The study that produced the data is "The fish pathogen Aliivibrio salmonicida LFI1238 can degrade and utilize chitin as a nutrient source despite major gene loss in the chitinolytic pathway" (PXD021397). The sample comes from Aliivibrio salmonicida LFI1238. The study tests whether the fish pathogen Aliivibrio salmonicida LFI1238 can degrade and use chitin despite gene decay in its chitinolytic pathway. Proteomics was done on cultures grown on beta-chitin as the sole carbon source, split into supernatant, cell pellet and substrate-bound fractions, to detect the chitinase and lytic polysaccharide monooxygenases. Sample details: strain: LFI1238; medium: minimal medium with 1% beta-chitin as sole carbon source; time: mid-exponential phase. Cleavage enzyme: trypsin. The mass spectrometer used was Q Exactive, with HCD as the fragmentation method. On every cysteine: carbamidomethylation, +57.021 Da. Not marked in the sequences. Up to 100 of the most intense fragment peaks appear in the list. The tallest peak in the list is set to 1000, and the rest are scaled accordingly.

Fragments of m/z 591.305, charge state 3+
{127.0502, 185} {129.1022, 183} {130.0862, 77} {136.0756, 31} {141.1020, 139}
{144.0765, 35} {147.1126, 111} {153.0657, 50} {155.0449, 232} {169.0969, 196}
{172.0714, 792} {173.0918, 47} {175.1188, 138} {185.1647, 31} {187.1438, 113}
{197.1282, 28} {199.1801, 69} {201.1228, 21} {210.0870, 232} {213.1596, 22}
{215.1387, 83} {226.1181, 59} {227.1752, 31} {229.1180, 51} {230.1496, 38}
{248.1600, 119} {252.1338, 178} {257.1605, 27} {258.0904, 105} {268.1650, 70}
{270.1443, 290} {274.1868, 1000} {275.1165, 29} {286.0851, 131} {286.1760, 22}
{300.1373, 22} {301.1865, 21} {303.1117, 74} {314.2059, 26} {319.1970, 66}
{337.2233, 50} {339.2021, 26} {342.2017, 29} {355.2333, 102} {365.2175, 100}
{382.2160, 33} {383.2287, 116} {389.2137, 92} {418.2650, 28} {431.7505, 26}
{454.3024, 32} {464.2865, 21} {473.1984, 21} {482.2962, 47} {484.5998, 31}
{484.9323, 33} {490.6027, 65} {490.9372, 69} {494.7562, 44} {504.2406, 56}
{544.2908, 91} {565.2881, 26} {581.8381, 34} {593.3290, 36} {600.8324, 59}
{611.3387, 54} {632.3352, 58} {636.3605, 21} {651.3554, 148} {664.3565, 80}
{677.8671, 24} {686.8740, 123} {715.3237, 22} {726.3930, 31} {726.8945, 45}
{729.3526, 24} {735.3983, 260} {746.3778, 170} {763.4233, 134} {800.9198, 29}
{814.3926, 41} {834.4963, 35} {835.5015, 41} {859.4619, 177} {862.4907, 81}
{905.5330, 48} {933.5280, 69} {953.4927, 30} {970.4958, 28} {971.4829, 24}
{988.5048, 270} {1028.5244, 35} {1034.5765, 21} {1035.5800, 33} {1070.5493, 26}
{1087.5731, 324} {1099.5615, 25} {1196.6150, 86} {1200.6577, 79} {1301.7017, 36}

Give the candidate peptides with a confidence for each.
GNMPATIVEINKDDVR (confidence 99%)

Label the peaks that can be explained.
- y1, 175.1188
- y2, 274.1868
- y3, 389.2137
- y4, 504.2406
- y5, 632.3352
- y6, 746.3778
- y7, 859.4619
- y8, 988.5048
- y8(2+), 494.7562
- y9, 1087.5731
- y9(2+), 544.2908
- y10, 1200.6577
- y10(2+), 600.8324
- y11, 1301.7017
- y11(2+), 651.3554
- y12(2+), 686.8740
- y13(2+), 735.3983
- y13(3+), 490.6027
- y14(2+), 800.9198
- b2, 172.0714
- b3, 303.1117
- y2-NH3, 257.1605
- y6-NH3, 729.3526
- y8-H2O, 970.4958
- y8-NH3, 971.4829
- y9-NH3, 1070.5493
- y12-H2O(2+), 677.8671
- y13-H2O(2+), 726.3930
- b2-NH3, 155.0449
- b3-NH3, 286.0851
- a2, 144.0765
- a3, 275.1165
- internal PA-CO, 141.1020
- internal PA, 169.0969
- internal AT, 173.0918
- internal IV-CO, 185.1647
- internal TI-CO, 187.1438
- internal TI-H2O, 197.1282
- internal VE-CO, 201.1228
- internal IV, 213.1596
- internal TI, 215.1387
- internal VE, 229.1180
- internal PAT-H2O, 252.1338
- internal ATI-H2O, 268.1650
- internal PAT, 270.1443
- internal ATI, 286.1760
- internal MPA, 300.1373
- internal TIV, 314.2059
- internal IVE, 342.2017
- internal PATI, 383.2287
- internal NKDD, 473.1984
- internal PATIV, 482.2962
- internal PATIVE, 611.3387
- y13(3+) iso1, 490.9372
- y13-H2O(2+) iso1, 726.8945
Likely interfering peptide: RGFGFVVVATK/2 at m/z 590.85, with y1 147.1126, y2 248.1600, y3 319.1970, y4 418.2650, b5 565.2881, b6 664.3565, b7 763.4233, b8 862.4907, b9 933.5280, b10 1034.5765